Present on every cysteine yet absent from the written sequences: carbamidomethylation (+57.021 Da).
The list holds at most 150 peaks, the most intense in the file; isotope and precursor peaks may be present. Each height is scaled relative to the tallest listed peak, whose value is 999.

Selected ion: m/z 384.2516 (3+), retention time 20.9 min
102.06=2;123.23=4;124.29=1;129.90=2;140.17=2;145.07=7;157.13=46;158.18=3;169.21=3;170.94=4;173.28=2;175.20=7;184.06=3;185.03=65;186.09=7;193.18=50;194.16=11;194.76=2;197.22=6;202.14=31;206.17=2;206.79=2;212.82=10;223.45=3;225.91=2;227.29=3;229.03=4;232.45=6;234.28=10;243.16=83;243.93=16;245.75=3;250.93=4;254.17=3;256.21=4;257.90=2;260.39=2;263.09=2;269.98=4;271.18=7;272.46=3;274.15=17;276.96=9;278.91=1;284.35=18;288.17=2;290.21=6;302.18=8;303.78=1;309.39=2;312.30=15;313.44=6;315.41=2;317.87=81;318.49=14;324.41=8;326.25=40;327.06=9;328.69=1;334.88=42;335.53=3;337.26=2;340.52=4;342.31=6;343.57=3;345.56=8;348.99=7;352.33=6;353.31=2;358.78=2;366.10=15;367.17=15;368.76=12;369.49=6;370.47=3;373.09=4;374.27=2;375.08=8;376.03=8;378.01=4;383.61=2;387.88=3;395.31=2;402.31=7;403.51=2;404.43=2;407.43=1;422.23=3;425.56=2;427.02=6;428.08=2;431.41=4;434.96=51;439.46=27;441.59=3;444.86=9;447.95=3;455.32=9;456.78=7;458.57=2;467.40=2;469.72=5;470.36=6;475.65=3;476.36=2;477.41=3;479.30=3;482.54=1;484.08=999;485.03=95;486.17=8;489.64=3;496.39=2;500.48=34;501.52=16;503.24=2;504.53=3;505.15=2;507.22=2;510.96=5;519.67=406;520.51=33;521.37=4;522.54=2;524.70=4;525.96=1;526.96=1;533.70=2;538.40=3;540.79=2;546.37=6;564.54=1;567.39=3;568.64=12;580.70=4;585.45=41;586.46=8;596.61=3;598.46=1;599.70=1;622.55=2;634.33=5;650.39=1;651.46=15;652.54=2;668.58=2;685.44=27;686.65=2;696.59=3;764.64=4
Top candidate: IANRPVLIVR (98%)
Mods: none; Chemical formula: C52H95N17O12; Precursor mass error: -1.4 ppm; Matched intensity: 57%; Bond coverage: 4 of 9; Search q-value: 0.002
Interpreted peaks: 484.08 = y(8)(2+); 519.67 = y(9)(2+); 185.03 = b(2); 326.25 = b(6)(2+); 500.48 = y(4); 439.46 = b(8)(2+)

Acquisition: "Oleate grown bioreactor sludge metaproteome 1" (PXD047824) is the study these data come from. The sample: organism: bioreactor sludge microbial community; material: anaerobic bioreactor sludge; treatment: oleate (C18:1); medium: oleate; extract: SDS-PAGE gel fraction, trypsin digest; method: nanoLC-MS/MS, LTQ-Orbitrap. Protein cleavage by trypsin. Fragmentation: CID. Fragment masses are of low resolution, good to about 0.5 m/z.